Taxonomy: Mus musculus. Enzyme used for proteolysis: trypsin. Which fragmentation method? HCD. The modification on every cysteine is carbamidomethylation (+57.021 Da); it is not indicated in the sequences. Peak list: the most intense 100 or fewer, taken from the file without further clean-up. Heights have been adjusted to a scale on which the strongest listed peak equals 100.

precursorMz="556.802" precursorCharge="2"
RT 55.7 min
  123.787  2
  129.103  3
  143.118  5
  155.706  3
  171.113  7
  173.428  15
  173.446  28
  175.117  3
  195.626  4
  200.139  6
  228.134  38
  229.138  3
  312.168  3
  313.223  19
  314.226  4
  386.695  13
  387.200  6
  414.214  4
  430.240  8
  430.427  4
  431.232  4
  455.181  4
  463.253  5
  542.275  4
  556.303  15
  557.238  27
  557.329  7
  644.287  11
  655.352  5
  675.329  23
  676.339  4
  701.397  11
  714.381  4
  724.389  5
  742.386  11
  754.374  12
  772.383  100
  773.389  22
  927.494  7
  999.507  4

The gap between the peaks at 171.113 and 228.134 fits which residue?
The two peaks differ by 57.021; this matches glycine (G), residue mass 57.021.

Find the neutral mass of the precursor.
Multiplying (m/z − 1.00728) by 2 gives a neutral mass of 1111.589 Da.

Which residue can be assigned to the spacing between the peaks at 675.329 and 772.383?
gap=97.054; residue=proline (P); residue mass=97.053

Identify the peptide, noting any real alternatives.
LGGLPPDSTQK
Certainty: 0.99

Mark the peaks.
ion	m/z
y1-H2O	129.103
a2	143.118
b2	171.113
a3	200.139
b3	228.134
b3 13C	229.138
y7^2	386.695
y7^2 13C	387.200
y4	463.253
y6	675.329
y7-H2O	754.374
y7	772.383
y7 13C	773.389
y10	999.507
Likely also present: RQEQLSPEGTLPASR (3+), giving y1 175.117, y4 430.240, b5 655.352, y7 701.397, b6 742.386, y9 927.494